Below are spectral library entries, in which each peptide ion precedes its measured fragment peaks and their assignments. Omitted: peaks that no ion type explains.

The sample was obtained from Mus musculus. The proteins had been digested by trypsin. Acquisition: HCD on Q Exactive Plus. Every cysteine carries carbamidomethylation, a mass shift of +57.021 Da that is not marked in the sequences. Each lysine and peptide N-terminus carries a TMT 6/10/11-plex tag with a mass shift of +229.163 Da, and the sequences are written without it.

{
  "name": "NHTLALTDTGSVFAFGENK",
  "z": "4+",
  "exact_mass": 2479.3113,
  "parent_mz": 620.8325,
  "ms2": [[110.0713, 465, "immonium H"], [120.0806, 10000, "immonium F"], [159.0759, 414, "internal-TG"], [187.0707, 330, "internal-GE"], [191.1172, 745, "internal-FA-CO"], [205.0964, 438, "internal-FG"], [217.0812, 404, "internal-TD"], [219.1119, 392, "internal-FA"], [230.1694, 2830, "tag ion"], [282.6571, 656, "b3-H2O(2+)"], [291.6623, 878, "b3(2+)"], [339.1991, 482, "b4-H2O(2+)"], [348.2042, 894, "b4(2+)"], [376.2744, 1918, "y1"], [383.7226, 2861, "b5(2+)"], [440.2649, 922, "b6(2+)"], [473.2912, 383, "y2-NH3"], [481.2702, 483, "b2"], [481.7830, 882, "b7-H2O(2+)"], [490.3169, 2008, "y2"], [490.7881, 581, "b7(2+)"], [539.2962, 493, "b8-H2O(2+)"], [548.3013, 1438, "b8(2+)"], [582.3184, 487, "b3"], [589.8204, 584, "b9-H2O(2+)"], [598.8250, 687, "b9(2+)"], [618.3301, 834, "b10-H2O(2+)"], [627.3350, 490, "b10(2+)"], [661.8460, 2402, "b11-H2O(2+)"], [670.8511, 493, "b11(2+)"], [676.3801, 2498, "y4"], [695.4008, 815, "b4"], [711.3798, 432, "b12-H2O(2+)"], [766.4378, 1086, "b5"], [823.4474, 894, "y5"], [879.5211, 885, "b6"], [894.4835, 320, "y6"]]
}
How sure: very strong

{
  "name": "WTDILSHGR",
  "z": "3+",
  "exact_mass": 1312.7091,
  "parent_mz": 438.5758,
  "ms2": [[110.0713, 4349, "immonium H"], [112.0871, 416, "immonium R-NH3"], [159.0913, 437, "immonium W"], [175.1185, 2073, "y1"], [185.1026, 1485, "y3(2+)"], [195.0872, 672, "internal-HG"], [225.0975, 2236, "internal-SH"], [228.6184, 677, "y4(2+)"], [230.1694, 5350, "tag ion"], [232.1396, 1768, "y2"], [352.1723, 572, "y3-NH3"], [369.1979, 1645, "y3"], [416.2474, 1292, "b1"], [456.2298, 5861, "y4"], [499.2850, 625, "b2-H2O"], [517.2953, 966, "b2"], [569.3140, 1942, "y5"], [632.3218, 10000, "b3"], [745.4062, 1298, "b4"]]
}
How sure: very strong

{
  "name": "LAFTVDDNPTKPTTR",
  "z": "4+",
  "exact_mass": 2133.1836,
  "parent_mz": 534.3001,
  "ms2": [[120.0806, 5254, "immonium F"], [175.1183, 2498, "y1"], [230.1694, 10000, "tag ion"], [237.6361, 944, "y4(2+)"], [315.2584, 1815, "a1"], [343.2530, 4727, "b1"], [414.2899, 8525, "b2"], [416.2652, 1804, "y5(2+)"], [466.7890, 1884, "y6(2+)"], [474.2654, 4211, "y4"], [506.3085, 953, "y7-H2O(2+)"], [515.3146, 9922, "y7(2+)"], [556.3633, 898, "internal-PTK"], [561.3579, 7285, "b3"], [572.3353, 3855, "y8(2+)"], [629.8480, 1630, "y9(2+)"], [634.4113, 1121, "a4"], [644.3947, 4382, "b4-H2O"], [662.4052, 6265, "b4"], [678.8494, 1160, "y10-NH3(2+)"], [687.3621, 2720, "y10(2+)"]]
}
How sure: very strong

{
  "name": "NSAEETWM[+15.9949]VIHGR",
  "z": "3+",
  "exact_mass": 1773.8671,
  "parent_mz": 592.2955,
  "ms2": [[102.0549, 1804, "immonium E"], [110.0711, 4088, "immonium H"], [158.0918, 873, "y1-NH3"], [159.0909, 10000, "immonium W"], [175.1181, 3392, "y1"], [185.1024, 1188, "y3(2+)"], [230.1691, 6557, "tag ion"], [232.1392, 2266, "y2"], [352.1713, 1200, "y3-NH3"], [369.1977, 3000, "y3"], [431.2430, 1532, "b2"], [482.2809, 2976, "y4"], [502.2789, 2257, "b3"], [581.3490, 3091, "y5"], [603.3269, 863, "a4"], [631.3218, 3669, "b4"], [664.3853, 3960, "y6-CH4SO"], [728.3823, 822, "y6"], [760.3637, 3517, "b5"], [843.4005, 1323, "b6-H2O"], [861.4094, 2619, "b6"]]
}
How sure: very strong

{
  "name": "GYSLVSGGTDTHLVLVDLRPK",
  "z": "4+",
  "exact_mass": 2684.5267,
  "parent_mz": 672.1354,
  "ms2": [[110.0713, 3994, "immonium H"], [136.0753, 381, "immonium Y"], [185.1642, 436, "internal-LV-CO"], [213.1589, 406, "internal-LV"], [223.1545, 554, "internal-HL-CO"], [230.1693, 1849, "tag ion"], [239.1130, 806, "internal-TH"], [251.1493, 690, "internal-HL"], [270.1914, 469, "internal-LR"], [352.1966, 367, "internal-THL"], [371.7591, 10000, "y4(2+)"], [376.2742, 1041, "y1"], [450.2531, 581, "b2"], [473.3270, 2849, "y2"], [519.2722, 318, "b3-H2O"], [535.3486, 676, "y7(2+)"], [537.2854, 2251, "b3"], [584.8824, 1721, "y8(2+)"], [622.3736, 838, "a4"], [641.4241, 1732, "y9(2+)"], [650.3687, 3218, "b4"], [693.8439, 385, "b12-H2O(2+)"], [702.8486, 954, "b12(2+)"], [709.9526, 639, "y10(2+)"], [742.5107, 1095, "y4"], [749.4366, 1543, "b5"], [759.3901, 500, "b13(2+)"], [760.4750, 361, "y11(2+)"], [808.9232, 333, "b14(2+)"], [836.4667, 511, "b6"], [969.0507, 301, "y16(2+)"], [1069.6885, 346, "y7"], [1166.5852, 690, "b10"], [1168.7543, 425, "y8"], [1267.6326, 490, "b11"]]
}
How sure: very strong

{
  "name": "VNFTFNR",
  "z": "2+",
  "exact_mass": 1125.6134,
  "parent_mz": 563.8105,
  "ms2": [[112.0867, 1510, "immonium R-NH3"], [120.0804, 7238, "immonium F"], [158.0915, 1819, "y1-NH3"], [175.1182, 7111, "y1"], [230.1690, 10000, "tag ion"], [262.1167, 1442, "internal-NF"], [272.1339, 1799, "y2-NH3"], [301.2420, 2207, "a1"], [329.2370, 2124, "b1"], [345.1530, 912, "internal-NFT-H2O"], [363.1642, 693, "internal-NFT"], [443.2788, 3374, "b2"], [555.2957, 1525, "p-NH3(2+)"], [590.3465, 2937, "b3"], [663.3947, 747, "a4"], [673.3824, 1176, "b4-H2O"], [691.3943, 2963, "b4"], [798.3856, 2090, "y6"], [838.4576, 853, "b5"]]
}
How sure: very strong